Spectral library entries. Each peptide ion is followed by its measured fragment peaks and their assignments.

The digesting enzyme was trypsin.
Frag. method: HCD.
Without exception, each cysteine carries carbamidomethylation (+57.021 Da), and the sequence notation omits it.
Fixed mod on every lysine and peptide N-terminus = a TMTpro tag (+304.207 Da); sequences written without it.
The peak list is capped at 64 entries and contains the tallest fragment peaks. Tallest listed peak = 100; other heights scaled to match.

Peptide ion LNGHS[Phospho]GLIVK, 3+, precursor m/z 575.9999
110.071 14 immonium H
181.096 70
216.097 22
230.169 13
243.132 10
252.133 13
274.688 10
279.699 30
292.128 9
305.213 19 tag ion
306.194 75
320.191 23
349.715 19
355.727 98
363.712 15 b4^2+
364.733 17
374.234 13
379.159 9
398.223 25 b5-98^2+
404.281 28
426.734 88 b6-98^2+
431.233 17
447.211 10 b5^2+
451.317 87 y1
469.278 53
475.722 30 b6^2+
483.275 35 b7-98^2+
487.317 52
518.266 71
525.820 16
530.301 17
532.264 47 b7^2+
539.817 17 b8-98^2+
543.340 86 prec-98^3+
548.370 25
550.385 100 y2
558.390 13
560.333 26
585.294 9
586.385 52
588.805 9 b8^2+
589.358 32 b3
631.349 52
655.406 23
656.366 12
663.469 60 y3
673.416 12
684.361 58
735.944 14
736.948 15
737.447 21
738.442 38
742.380 11
753.382 25
756.453 9
760.390 74
783.464 27
801.474 32
833.572 12 y5
854.429 18
873.473 78
881.439 25
899.450 11
902.594 9 y6-98
Reliability: confident